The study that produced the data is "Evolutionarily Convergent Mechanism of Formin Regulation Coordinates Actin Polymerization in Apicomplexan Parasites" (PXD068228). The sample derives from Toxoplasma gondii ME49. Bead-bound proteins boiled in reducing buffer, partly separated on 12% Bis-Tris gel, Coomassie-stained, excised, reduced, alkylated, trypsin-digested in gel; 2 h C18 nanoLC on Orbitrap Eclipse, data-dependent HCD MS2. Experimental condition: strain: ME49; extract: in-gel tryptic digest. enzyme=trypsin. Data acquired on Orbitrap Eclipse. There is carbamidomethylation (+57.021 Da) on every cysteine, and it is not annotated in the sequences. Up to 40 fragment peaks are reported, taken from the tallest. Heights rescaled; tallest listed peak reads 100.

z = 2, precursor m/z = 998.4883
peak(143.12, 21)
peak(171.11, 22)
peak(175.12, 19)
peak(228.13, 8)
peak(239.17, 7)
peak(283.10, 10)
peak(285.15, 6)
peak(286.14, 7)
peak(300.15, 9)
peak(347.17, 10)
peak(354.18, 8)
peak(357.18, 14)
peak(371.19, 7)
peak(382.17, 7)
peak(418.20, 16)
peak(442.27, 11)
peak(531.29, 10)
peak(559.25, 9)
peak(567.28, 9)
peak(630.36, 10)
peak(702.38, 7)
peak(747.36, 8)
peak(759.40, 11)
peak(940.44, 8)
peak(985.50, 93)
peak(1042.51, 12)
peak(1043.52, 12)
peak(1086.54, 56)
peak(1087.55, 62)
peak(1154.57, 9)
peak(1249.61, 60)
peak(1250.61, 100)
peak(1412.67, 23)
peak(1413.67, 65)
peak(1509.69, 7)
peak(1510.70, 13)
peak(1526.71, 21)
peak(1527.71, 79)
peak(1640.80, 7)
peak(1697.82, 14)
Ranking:
  AVEGLNYYTPEEVIAGDR, probability 99%
Modified residues: none | Molecular formula: C88H134N22O31 | Precursor error: +1.8 ppm | Matched intensity: 58% | Bond coverage: 14 of 17 | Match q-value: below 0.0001 | Protein: Rhoptry metalloprotease toxolysin TLN1 (TLN1, S8G9G0) | Position in protein: 460-477 | Taxon: Toxoplasma gondii | Order taken from the database: A1-V2, P10-E11, G16-D17
Fragment assignments: 143.12 a2; 171.11 b2; 175.12 y1; 228.13 internal LN; 285.15 internal GLN; 286.14 internal VEG; 300.15 b3; 347.17 y3; 357.18 b4; 418.20 y4; 531.29 y5; 567.28 b6-NH3; 630.36 y6; 747.36 b7; 759.40 y7; 985.50 y9; 1086.54 y10; 1087.55 y10 isotope; 1249.61 y11; 1412.67 y12; 1509.69 y13-NH3; 1510.70 y13-NH3 isotope; 1526.71 y13